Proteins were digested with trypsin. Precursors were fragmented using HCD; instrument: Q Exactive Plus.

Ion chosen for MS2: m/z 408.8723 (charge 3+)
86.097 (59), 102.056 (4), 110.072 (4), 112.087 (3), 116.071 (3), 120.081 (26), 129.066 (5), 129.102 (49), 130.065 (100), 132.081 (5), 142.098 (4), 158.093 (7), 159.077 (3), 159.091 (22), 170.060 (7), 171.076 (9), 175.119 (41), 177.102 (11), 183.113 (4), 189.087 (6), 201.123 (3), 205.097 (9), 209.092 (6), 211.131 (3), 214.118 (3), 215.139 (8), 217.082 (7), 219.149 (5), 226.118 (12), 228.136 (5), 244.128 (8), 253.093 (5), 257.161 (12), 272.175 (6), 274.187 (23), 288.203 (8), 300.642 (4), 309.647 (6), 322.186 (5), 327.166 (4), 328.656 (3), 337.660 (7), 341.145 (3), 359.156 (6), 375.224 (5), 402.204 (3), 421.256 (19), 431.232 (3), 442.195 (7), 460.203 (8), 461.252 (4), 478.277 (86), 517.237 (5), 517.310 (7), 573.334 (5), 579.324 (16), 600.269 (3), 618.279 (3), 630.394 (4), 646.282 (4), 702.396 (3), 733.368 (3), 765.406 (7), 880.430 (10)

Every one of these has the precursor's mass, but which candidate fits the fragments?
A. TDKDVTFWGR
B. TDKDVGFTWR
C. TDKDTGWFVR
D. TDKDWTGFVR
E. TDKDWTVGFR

D, which is TDKDWTGFVR.

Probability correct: 99%
Peak assignments:
mz,ion
112.087,R-NH3 immonium
120.081,F immonium
158.093,y1-NH3
159.077,int. TG
159.091,W immonium
175.119,y1
177.102,int. GF-CO
189.087,a2
205.097,int. GF
211.131,y3²⁺
217.082,b2
244.128,int. DK
257.161,y2-NH3
274.187,y2
327.166,b3-H2O
359.156,int. DKD
421.256,y3
442.195,b4-H2O
460.203,b4
461.252,y4-NH3
478.277,y4
517.237,b9-NH3²⁺
579.324,y5
646.282,b5
765.406,y6
880.430,y7